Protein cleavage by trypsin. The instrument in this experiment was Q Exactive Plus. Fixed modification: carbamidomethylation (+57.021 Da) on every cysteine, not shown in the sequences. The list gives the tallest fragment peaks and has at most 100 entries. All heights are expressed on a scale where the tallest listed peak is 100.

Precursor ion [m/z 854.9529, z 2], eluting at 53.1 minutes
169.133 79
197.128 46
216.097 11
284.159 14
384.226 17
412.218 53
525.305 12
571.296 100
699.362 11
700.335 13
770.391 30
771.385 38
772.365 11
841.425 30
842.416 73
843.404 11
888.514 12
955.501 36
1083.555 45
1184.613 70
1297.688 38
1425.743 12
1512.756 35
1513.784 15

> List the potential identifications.
PVSGALTQLAAQ(deam)GPQNR [95%]

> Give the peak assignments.
- 169.133: a2
- 197.128: b2
- 216.097: internal-SGA
- 284.159: b3
- 384.226: a5
- 412.218: b5
- 525.305: b6
- 571.296: y5
- 700.335: y6
- 771.385: y7
- 842.416: y8
- 955.501: y9
- 1083.555: y10
- 1184.613: y11
- 1297.688: y12
- 1425.743: y14
- 1512.756: y15